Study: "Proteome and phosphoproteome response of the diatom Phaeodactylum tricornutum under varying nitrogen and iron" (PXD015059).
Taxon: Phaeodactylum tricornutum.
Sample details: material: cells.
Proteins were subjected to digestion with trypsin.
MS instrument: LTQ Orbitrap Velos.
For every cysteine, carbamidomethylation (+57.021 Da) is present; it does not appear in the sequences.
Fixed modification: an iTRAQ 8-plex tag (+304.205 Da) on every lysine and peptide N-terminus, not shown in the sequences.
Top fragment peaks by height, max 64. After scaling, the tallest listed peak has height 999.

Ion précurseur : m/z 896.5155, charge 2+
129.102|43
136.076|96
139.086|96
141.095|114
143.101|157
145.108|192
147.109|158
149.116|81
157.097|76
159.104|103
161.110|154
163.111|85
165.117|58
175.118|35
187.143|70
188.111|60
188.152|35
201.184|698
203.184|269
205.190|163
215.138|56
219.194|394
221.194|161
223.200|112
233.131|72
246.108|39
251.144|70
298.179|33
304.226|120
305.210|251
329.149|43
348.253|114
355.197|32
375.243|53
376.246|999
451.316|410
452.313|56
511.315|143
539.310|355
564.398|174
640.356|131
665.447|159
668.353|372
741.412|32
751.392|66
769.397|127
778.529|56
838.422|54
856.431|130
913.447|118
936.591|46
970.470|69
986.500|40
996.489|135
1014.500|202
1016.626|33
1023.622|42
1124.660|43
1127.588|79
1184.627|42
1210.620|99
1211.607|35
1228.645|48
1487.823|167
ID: AYETSGTLTLK
Match probability: 0.99
Other contenders: -
Elemental formula: C66[13C]14H134N18[15N]2O25; Theoretical neutral mass: 1791.0239 Da; Mass error: -4.2 ppm; Matched intensity: 52%; Backbone bonds with an ion: 10 of 10; Protein's organism: Phaeodactylum tricornutum; Observed mass: 1791.016 Da
Ion assignments: 451.316 = y1, 564.398 = y2, 665.447 = y3, 778.529 = y4, 936.591 = y6, 1023.622 = y7, 376.246 = b1, 539.310 = b2, 668.353 = b3, 769.397 = b4, 856.431 = b5, 913.447 = b6, 1014.500 = b7, 1127.588 = b8, 751.392 = b4-H2O, 838.422 = b5-H2O, 996.489 = b7-H2O, 1210.620 = b9-H2O, 348.253 = a1, 511.315 = a2, 640.356 = a3, 986.500 = a7, 187.143 = TL-CO internal, 215.138 = TL internal, 246.108 = TSG internal, 136.076 = immonium Y, 305.210 = intact tag